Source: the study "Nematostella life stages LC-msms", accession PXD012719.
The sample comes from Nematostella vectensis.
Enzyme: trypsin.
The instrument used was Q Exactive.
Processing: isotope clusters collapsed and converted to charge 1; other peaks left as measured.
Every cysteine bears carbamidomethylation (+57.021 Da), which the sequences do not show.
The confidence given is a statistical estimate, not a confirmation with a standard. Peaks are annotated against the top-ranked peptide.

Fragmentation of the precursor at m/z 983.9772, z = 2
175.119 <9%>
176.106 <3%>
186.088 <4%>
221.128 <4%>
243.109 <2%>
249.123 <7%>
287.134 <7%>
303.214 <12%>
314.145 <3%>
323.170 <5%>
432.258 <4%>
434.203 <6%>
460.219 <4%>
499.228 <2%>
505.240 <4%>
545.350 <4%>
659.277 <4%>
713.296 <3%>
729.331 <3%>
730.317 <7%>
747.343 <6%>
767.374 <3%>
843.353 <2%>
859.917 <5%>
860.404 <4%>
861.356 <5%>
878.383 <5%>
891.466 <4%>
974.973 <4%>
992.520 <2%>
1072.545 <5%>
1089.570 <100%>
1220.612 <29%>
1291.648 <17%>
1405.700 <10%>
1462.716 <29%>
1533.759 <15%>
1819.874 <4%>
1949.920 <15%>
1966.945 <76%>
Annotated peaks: 175.119 y1; 186.088 int(GQ); 221.128 a2; 243.109 int(AGN); 249.123 b2; 287.134 int(TGQ); 303.214 y2; 314.145 int(GQAG); 432.258 y3; 434.203 b4; 460.219 int(SCVL); 505.240 b5; 659.277 b7-NH3; 729.331 b8-H2O; 730.317 b8-NH3; 747.343 b8; 767.374 y14++; 859.917 y16++; 861.356 b9-NH3; 878.383 b9; 891.466 y7; 974.973 precursor-H2O++; 992.520 y8; 1072.545 y9-NH3; 1089.570 y9; 1220.612 y10; 1291.648 y11; 1405.700 y12; 1462.716 y13; 1533.759 y14; 1819.874 y17; 1966.945 precursor
Proposed peptide: FTGQAGNAMPTSCVLEKR
Estimated confidence: 0.99
Other candidates: -
PTMs: only the fixed ones; Molecular formula: C82H135N25O27S2; Mass error: -0.1 ppm; Cleavages seen: 13 of 17; Precursor neutral mass: 1965.940 Da